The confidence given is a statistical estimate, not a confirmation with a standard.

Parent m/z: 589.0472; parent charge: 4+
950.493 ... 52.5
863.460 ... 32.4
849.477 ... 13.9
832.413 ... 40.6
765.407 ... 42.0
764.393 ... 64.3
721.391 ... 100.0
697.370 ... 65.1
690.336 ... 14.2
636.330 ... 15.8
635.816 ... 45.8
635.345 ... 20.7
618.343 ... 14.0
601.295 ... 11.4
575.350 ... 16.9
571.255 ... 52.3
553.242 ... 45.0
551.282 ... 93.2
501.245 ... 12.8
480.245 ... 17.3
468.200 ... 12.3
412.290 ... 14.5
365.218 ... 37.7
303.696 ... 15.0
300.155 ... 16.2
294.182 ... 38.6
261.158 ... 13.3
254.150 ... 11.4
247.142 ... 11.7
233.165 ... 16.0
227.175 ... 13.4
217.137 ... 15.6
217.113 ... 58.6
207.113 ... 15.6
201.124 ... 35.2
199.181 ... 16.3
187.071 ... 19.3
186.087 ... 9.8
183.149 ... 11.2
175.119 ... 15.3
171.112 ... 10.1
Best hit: KVALYYDKSSDYAQGIADAFK
How sure: 90%
Calculated mass: 2352.1638 Da
Precursor mass error: -1.7 ppm
Explained intensity: 36%
Bonds covered: 8 of 20
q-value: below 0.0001
Taxon: Streptococcus mutans
Neutral mass: 2352.160 Da
Identified fragments: 721.391 y7 | 551.282 y5 | 635.816 b11^2+ | 832.413 y8-NH3 | 294.182 y2 | 365.218 y3 | 480.245 y4 | 575.350 b5 | 300.155 internal-IAD | 412.290 b4

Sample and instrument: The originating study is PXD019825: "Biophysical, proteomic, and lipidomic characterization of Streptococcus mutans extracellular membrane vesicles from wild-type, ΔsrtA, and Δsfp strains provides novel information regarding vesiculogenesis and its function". The sample was obtained from Streptococcus mutans serotype C. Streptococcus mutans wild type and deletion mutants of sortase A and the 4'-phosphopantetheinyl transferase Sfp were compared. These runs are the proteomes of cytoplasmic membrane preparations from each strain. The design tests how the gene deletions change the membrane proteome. Sample details: material: cytoplasmic membrane; medium: Terleckyj defined medium; genotype: srtA deletion. Enzyme: trypsin. Instrument used: Q Exactive HF.